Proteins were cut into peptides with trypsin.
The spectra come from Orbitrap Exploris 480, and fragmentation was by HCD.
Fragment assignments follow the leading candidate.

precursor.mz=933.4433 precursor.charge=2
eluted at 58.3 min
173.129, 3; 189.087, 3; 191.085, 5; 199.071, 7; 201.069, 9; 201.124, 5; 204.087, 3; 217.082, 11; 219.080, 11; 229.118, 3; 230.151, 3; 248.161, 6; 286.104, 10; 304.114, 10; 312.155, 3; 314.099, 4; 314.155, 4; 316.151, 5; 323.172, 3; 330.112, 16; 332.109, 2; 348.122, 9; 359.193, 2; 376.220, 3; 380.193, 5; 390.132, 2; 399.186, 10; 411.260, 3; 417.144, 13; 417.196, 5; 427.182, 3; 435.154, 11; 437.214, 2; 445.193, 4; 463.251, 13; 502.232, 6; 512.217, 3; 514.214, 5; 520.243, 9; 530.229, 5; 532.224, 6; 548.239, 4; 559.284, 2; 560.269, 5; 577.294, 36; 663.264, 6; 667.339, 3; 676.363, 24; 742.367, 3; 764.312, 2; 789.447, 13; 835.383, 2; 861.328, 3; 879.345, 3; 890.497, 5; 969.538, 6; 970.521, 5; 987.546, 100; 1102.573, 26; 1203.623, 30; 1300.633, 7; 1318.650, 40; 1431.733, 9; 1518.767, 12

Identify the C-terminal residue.
Lysine (K)

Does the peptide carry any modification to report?
No, nothing to report.

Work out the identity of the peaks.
[(248.161, "y_2 +TK"), (376.220, "y_3 +Q"), (463.251, "y_4 +S"), (577.294, "y_5 +N"), (676.363, "y_6 +V"), (789.447, "y_7 +L"), (890.497, "y_8 +T"), (987.546, "y_9 +P"), (1102.573, "y_10 +D"), (1203.623, "y_11 +T"), (1318.650, "y_12 +D"), (1431.733, "y_13 +L"), (1518.767, "y_14 +S"), (219.080, "b_2 +MS"), (348.122, "b_3 +E"), (435.154, "b_4 +S"), (548.239, "b_5 +L"), (663.264, "b_6 +D"), (764.312, "b_7 +T"), (879.345, "b_8 +D"), (230.151, "y_2-H2O"), (359.193, "y_3-NH3"), (559.284, "y_5-H2O"), (560.269, "y_5-NH3"), (969.538, "y_9-H2O"), (970.521, "y_9-NH3"), (1300.633, "y_12-H2O"), (201.069, "b_2-H2O"), (330.112, "b_3-H2O"), (417.144, "b_4-H2O"), (530.229, "b_5-H2O"), (861.328, "b_8-H2O"), (191.085, "a_2"), (520.243, "a_5"), (173.129, "int. SL-CO"), (189.087, "int. SE-CO"), (199.071, "int. SE-H2O"), (201.124, "int. SL"), (217.082, "int. SE"), (229.118, "int. LD"), (286.104, "int. SES-H2O"), (304.114, "int. SES"), (314.099, "int. DTD-H2O"), (316.151, "int. SLD"), (332.109, "int. DTD"), (411.260, "int. PTLV"), (417.196, "int. SESL"), (445.193, "int. ESLD")]

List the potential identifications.
- MSESLDTDPTLVNSQTK	very high, 99%

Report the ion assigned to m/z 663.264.
m/z 663.264 = b_6; the first 6 residues (MSESLD), charge 1+.

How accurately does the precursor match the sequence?
Using the theoretical m/z of 933.4435, one obtains an error of -0.2 ppm.

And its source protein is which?
Rab3 (Q25389, Doryteuthis pealeii), residues 186 to 202 (not unique: other genes encoding it, 1).

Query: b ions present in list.
b2, b3, b4, b5, b6, b7 and b8.